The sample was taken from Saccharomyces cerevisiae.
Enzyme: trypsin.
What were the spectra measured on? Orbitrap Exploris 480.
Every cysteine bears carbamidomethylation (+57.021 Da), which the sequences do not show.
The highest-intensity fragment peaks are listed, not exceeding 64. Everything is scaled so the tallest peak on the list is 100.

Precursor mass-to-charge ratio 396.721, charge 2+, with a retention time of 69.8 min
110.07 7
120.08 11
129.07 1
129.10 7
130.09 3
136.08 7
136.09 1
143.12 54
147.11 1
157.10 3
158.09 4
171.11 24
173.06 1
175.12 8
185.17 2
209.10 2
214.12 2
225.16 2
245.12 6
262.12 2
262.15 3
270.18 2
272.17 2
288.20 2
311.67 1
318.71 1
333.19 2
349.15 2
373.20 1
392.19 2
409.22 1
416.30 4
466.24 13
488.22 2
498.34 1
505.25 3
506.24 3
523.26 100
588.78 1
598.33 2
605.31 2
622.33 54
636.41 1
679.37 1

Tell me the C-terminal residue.
R (arginine).

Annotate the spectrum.
175.12: y1 +R | 262.15: y2 +S | 409.22: y3 +F | 466.24: y4 +G | 523.26: y5 +G | 622.33: y6 +V | 171.11: b2 +GL | 270.18: b3 +V | 158.09: y1-NH3 | 245.12: y2-NH3 | 392.19: y3-NH3 | 505.25: y5-H2O | 506.24: y5-NH3 | 605.31: y6-NH3 | 143.12: a2 | 129.10: VG-CO internal | 157.10: VG internal | 214.12: VGG internal | 262.12: GGF internal | 349.15: GGFS internal | 120.08: Imm-F

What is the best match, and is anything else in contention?
GLVGGFSR, 99%

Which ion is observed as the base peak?
mz=523.26; ion=y5; description=the last 5 residues (GGFSR), charge 1+